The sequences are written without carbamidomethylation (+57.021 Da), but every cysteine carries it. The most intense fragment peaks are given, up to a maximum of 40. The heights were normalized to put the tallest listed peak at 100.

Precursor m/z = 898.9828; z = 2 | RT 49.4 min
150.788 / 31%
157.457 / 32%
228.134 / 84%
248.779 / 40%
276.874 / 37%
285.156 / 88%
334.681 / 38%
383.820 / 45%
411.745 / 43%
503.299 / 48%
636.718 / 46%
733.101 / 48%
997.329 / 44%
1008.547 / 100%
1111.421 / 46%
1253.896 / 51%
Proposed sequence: VQGLDYIYTLQGWLK
Estimated probability: 90%
Alternative assignments: nothing close
Chemical formula: C86H129N19O23
Theoretical neutral mass: 1795.9509 Da
Precursor mass error: +0.1 ppm
Intensity explained: 39%
Taxon: Flavobacterium johnsoniae
Explained peaks:
150.788 / 31% <?>
157.457 / 32% <?>
228.134 / 84% <b2>
248.779 / 40% <?>
276.874 / 37% <?>
285.156 / 88% <b3>
334.681 / 38% <?>
383.820 / 45% <?>
411.745 / 43% <?>
503.299 / 48% <y4>
636.718 / 46% <?>
733.101 / 48% <?>
997.329 / 44% <?>
1008.547 / 100% <y8>
1111.421 / 46% <?>
1253.896 / 51% <?>

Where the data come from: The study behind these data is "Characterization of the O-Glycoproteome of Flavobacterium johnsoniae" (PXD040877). The sample under study is from Flavobacterium johnsoniae UW101. The sample was digested using trypsin. The instrument in this experiment was Orbitrap Fusion Lumos.